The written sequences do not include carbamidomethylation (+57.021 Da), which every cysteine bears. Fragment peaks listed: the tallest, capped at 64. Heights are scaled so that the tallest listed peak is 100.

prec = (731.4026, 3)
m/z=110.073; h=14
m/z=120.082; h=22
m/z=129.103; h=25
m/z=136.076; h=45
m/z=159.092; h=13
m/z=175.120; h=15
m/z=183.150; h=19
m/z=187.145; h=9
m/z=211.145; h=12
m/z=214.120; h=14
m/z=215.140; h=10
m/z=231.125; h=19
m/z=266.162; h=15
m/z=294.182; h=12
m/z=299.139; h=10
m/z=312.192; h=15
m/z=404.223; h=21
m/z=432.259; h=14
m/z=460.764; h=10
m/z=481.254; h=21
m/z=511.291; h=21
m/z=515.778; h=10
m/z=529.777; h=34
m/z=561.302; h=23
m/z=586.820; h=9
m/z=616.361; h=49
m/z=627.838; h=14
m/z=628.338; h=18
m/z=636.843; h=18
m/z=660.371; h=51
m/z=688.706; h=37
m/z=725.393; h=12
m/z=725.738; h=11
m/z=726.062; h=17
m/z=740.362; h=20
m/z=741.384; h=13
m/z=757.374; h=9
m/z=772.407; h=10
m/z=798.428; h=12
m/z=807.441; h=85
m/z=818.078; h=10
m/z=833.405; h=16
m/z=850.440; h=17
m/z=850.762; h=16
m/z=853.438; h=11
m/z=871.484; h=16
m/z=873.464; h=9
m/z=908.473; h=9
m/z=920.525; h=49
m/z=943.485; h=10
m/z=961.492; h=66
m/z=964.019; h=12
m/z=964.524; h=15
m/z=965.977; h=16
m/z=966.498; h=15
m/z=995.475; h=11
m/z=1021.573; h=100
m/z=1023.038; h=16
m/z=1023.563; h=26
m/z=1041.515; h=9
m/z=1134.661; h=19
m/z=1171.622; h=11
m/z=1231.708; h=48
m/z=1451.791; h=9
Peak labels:
mz,ion
110.073,imm. H
120.082,imm. F
136.076,imm. Y
175.120,y1
183.150,internal-PI-CO
187.145,internal-IT-CO
211.145,internal-PI
215.140,internal-IT
266.162,b2
294.182,internal-PIT-H2O
312.192,internal-PIT
404.223,y6^2
432.259,y3
460.764,y7^2
481.254,b4
511.291,y8^2
529.777,b9^2
561.302,y4
616.361,y10^2
627.838,b11-H2O^2
628.338,b11-H2O^2+i
636.843,b11^2
660.371,y5
688.706,y17^3
725.393,precursor-H2O^3
798.428,b7
807.441,y6
920.525,y7
943.485,b8-H2O
961.492,b8
964.019,y16^2
964.524,y16^2+i
1021.573,y8
1041.515,b9-NH3
1134.661,y9
1171.622,b10
1231.708,y10
1451.791,y12
Ranking:
#1 KHSQFIGYPITLFVEKER: confident
Theoretical neutral mass: 2191.1790 Da
Mass error: +3.2 ppm
Protein: Heat shock protein HSP 90-alpha (HSP90AA1, P07900)
Protein positions: 209-226
Measured neutral mass: 2191.186 Da
Residues the ladder does not order: S3-Q4, F5-I6, K16-E17

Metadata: The analysed material came from Homo sapiens. Proteolysis: trypsin. Peptide fragmentation: HCD.